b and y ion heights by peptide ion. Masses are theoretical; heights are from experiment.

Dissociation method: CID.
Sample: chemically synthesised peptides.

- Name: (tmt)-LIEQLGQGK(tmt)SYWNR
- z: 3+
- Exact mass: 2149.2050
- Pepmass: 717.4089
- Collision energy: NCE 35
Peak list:
mz = 343.254 | ab = 31.57 | label = b1; mz = 456.338 | ab = 28.96 | label = b2; mz = 475.241 | ab = 10.53 | label = y3; mz = 541.801 | ab = 5.26 | label = y6^2; mz = 570.312 | ab = 21.06 | label = y7^2;
mz = 585.381 | ab = 44.73 | label = b3; mz = 634.341 | ab = 7.89 | label = y8^2; mz = 638.305 | ab = 10.53 | label = y4; mz = 662.852 | ab = 34.20 | label = y9^2; mz = 725.337 | ab = 10.53 | label = y5;
mz = 756.961 | ab = 26.32 | label = b10^2; mz = 783.423 | ab = 47.36 | label = y11^2; mz = 826.524 | ab = 23.68 | label = b5; mz = 838.493 | ab = 39.48 | label = b11^2; mz = 847.944 | ab = 55.27 | label = y12^2;
mz = 883.545 | ab = 13.16 | label = b6; mz = 904.486 | ab = 100.00 | label = y13^2; mz = 931.532 | ab = 15.78 | label = b12^2; mz = 988.554 | ab = 63.13 | label = b13^2; mz = 1011.604 | ab = 10.53 | label = b7;
mz = 1082.594 | ab = 2.63 | label = y6; mz = 1139.616 | ab = 5.26 | label = y7; mz = 1267.674 | ab = 2.63 | label = y8; mz = 1324.696 | ab = 5.26 | label = y9; mz = 1437.780 | ab = 2.63 | label = y10

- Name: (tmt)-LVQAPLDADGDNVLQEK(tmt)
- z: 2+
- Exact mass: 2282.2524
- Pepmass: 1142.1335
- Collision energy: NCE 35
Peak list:
mz = 343.254 | ab = 13.00 | label = b1; mz = 376.276 | ab = 15.00 | label = y1; mz = 442.323 | ab = 26.00 | label = b2; mz = 505.318 | ab = 14.00 | label = y2; mz = 570.381 | ab = 54.98 | label = b3;
mz = 633.377 | ab = 20.00 | label = y3; mz = 641.418 | ab = 72.02 | label = b4; mz = 716.859 | ab = 1.00 | label = y11^2; mz = 738.471 | ab = 4.00 | label = b5; mz = 746.461 | ab = 24.00 | label = y4;
mz = 773.402 | ab = 2.00 | label = y12^2; mz = 821.928 | ab = 6.00 | label = y13^2; mz = 845.529 | ab = 4.00 | label = y5; mz = 851.555 | ab = 8.00 | label = b6; mz = 857.446 | ab = 2.00 | label = y14^2;
mz = 959.572 | ab = 77.00 | label = y6; mz = 966.582 | ab = 100.00 | label = b7; mz = 971.010 | ab = 2.00 | label = y16^2; mz = 1037.619 | ab = 12.00 | label = b8; mz = 1074.599 | ab = 6.00 | label = y7;
mz = 1131.621 | ab = 52.00 | label = y8; mz = 1152.646 | ab = 43.99 | label = b9; mz = 1209.668 | ab = 2.00 | label = b10; mz = 1246.648 | ab = 8.00 | label = y9; mz = 1317.685 | ab = 87.01 | label = y10;
mz = 1324.695 | ab = 37.01 | label = b11; mz = 1432.712 | ab = 11.00 | label = y11; mz = 1438.738 | ab = 5.00 | label = b12; mz = 1537.806 | ab = 10.00 | label = b13; mz = 1545.796 | ab = 5.00 | label = y12;
mz = 1642.849 | ab = 62.99 | label = y13; mz = 1650.890 | ab = 8.00 | label = b14; mz = 1713.886 | ab = 23.00 | label = y14; mz = 1778.949 | ab = 6.00 | label = b15; mz = 1841.944 | ab = 2.00 | label = y15;
mz = 1907.991 | ab = 7.00 | label = b16; mz = 1941.013 | ab = 5.00 | label = y16

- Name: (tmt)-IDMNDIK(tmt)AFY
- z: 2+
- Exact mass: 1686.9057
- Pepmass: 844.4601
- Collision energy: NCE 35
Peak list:
mz = 329.150 | ab = 2.00 | label = y2; mz = 343.254 | ab = 8.00 | label = b1; mz = 400.187 | ab = 4.00 | label = y3; mz = 458.281 | ab = 25.00 | label = b2; mz = 493.281 | ab = 2.00 | label = y6^2;
mz = 550.303 | ab = 4.00 | label = y7^2; mz = 589.322 | ab = 9.00 | label = b3; mz = 615.823 | ab = 3.00 | label = y8^2; mz = 644.870 | ab = 31.01 | label = b7^2; mz = 673.337 | ab = 16.00 | label = y9^2;
mz = 680.389 | ab = 43.99 | label = b8^2; mz = 703.365 | ab = 18.01 | label = b4; mz = 753.923 | ab = 100.00 | label = b9^2; mz = 757.445 | ab = 13.00 | label = y4; mz = 818.392 | ab = 54.98 | label = b5;
mz = 870.529 | ab = 39.99 | label = y5; mz = 931.476 | ab = 8.00 | label = b6; mz = 985.556 | ab = 10.00 | label = y6; mz = 1099.599 | ab = 12.00 | label = y7; mz = 1230.639 | ab = 25.00 | label = y8;
mz = 1345.666 | ab = 14.00 | label = y9

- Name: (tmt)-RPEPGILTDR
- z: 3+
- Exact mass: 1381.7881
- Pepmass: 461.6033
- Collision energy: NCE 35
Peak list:
mz = 175.119 | ab = 31.01 | label = y1; mz = 193.639 | ab = 3.00 | label = b1^2; mz = 242.166 | ab = 5.00 | label = b2^2; mz = 290.146 | ab = 1.00 | label = y2; mz = 306.687 | ab = 93.02 | label = b3^2;
mz = 355.213 | ab = 2.00 | label = b4^2; mz = 383.724 | ab = 8.00 | label = b5^2; mz = 386.271 | ab = 12.00 | label = b1; mz = 391.194 | ab = 9.00 | label = y3; mz = 440.266 | ab = 9.00 | label = b6^2;
mz = 450.743 | ab = 2.00 | label = y8^2; mz = 483.324 | ab = 3.00 | label = b2; mz = 496.808 | ab = 12.00 | label = b7^2; mz = 504.278 | ab = 18.01 | label = y4; mz = 547.332 | ab = 7.00 | label = b8^2;
mz = 604.845 | ab = 100.00 | label = b9^2; mz = 612.367 | ab = 6.00 | label = b3; mz = 617.362 | ab = 4.00 | label = y5; mz = 674.383 | ab = 5.00 | label = y6; mz = 771.436 | ab = 30.00 | label = y7;
mz = 879.525 | ab = 2.00 | label = b6; mz = 997.531 | ab = 1.00 | label = y9

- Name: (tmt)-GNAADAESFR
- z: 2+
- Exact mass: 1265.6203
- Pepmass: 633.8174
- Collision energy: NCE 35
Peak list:
mz = 287.192 | ab = 3.00 | label = b1; mz = 305.153 | ab = 3.00 | label = y5^2; mz = 322.187 | ab = 2.00 | label = y2; mz = 401.235 | ab = 5.00 | label = b2; mz = 409.219 | ab = 27.00 | label = y3;
mz = 472.272 | ab = 8.00 | label = b3; mz = 538.262 | ab = 2.00 | label = y4; mz = 543.309 | ab = 11.00 | label = b4; mz = 609.299 | ab = 100.00 | label = y5; mz = 658.336 | ab = 99.02 | label = b5;
mz = 724.326 | ab = 4.00 | label = y6; mz = 729.373 | ab = 11.00 | label = b6; mz = 795.363 | ab = 5.00 | label = y7; mz = 858.415 | ab = 35.01 | label = b7; mz = 866.400 | ab = 5.00 | label = y8;
mz = 945.448 | ab = 11.00 | label = b8; mz = 980.443 | ab = 4.00 | label = y9; mz = 1092.516 | ab = 6.00 | label = b9

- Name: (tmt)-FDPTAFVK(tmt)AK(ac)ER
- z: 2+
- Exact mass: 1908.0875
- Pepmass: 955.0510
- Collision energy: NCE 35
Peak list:
mz = 377.239 | ab = 5.00 | label = b1; mz = 492.266 | ab = 46.00 | label = b2; mz = 545.304 | ab = 2.00 | label = y4; mz = 574.853 | ab = 1.00 | label = y7^2; mz = 610.372 | ab = 1.00 | label = y8^2;
mz = 660.896 | ab = 1.00 | label = y9^2; mz = 690.366 | ab = 1.00 | label = b4; mz = 709.422 | ab = 100.00 | label = y10^2; mz = 761.403 | ab = 2.00 | label = b5; mz = 766.935 | ab = 2.00 | label = y11^2;
mz = 803.474 | ab = 3.00 | label = b10^2; mz = 867.995 | ab = 4.00 | label = b11^2; mz = 902.562 | ab = 4.00 | label = y5; mz = 908.472 | ab = 2.00 | label = b6; mz = 1001.630 | ab = 3.00 | label = y6;
mz = 1007.540 | ab = 2.00 | label = b7; mz = 1148.699 | ab = 5.00 | label = y7; mz = 1219.736 | ab = 3.00 | label = y8; mz = 1320.784 | ab = 1.00 | label = y9; mz = 1364.798 | ab = 2.00 | label = b8;
mz = 1417.836 | ab = 58.01 | label = y10; mz = 1532.863 | ab = 4.00 | label = y11; mz = 1734.983 | ab = 3.00 | label = b11

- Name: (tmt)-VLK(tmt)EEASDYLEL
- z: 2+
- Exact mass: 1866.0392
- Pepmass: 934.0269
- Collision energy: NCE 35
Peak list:
mz = 329.239 | ab = 2.00 | label = b1; mz = 442.323 | ab = 1.00 | label = b2; mz = 564.855 | ab = 4.00 | label = b6^2; mz = 608.371 | ab = 5.00 | label = b7^2; mz = 665.885 | ab = 100.00 | label = b8^2;
mz = 747.416 | ab = 62.01 | label = b9^2; mz = 799.581 | ab = 3.00 | label = b3; mz = 803.958 | ab = 48.00 | label = b10^2; mz = 868.480 | ab = 81.01 | label = b11^2; mz = 1057.666 | ab = 3.00 | label = b5;
mz = 1128.703 | ab = 4.00 | label = b6; mz = 1215.735 | ab = 2.00 | label = b7; mz = 1330.762 | ab = 3.00 | label = b8; mz = 1425.731 | ab = 1.00 | label = y10; mz = 1493.825 | ab = 2.00 | label = b9;
mz = 1538.815 | ab = 2.00 | label = y11; mz = 1606.909 | ab = 2.00 | label = b10

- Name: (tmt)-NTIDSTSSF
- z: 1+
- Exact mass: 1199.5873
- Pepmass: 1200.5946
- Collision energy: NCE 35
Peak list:
mz = 344.213 | ab = 3.00 | label = b1; mz = 445.261 | ab = 11.00 | label = b2; mz = 558.345 | ab = 13.00 | label = b3; mz = 673.372 | ab = 100.00 | label = b4; mz = 760.404 | ab = 18.99 | label = b5;
mz = 861.452 | ab = 24.00 | label = b6; mz = 948.484 | ab = 23.00 | label = b7; mz = 1035.516 | ab = 22.00 | label = b8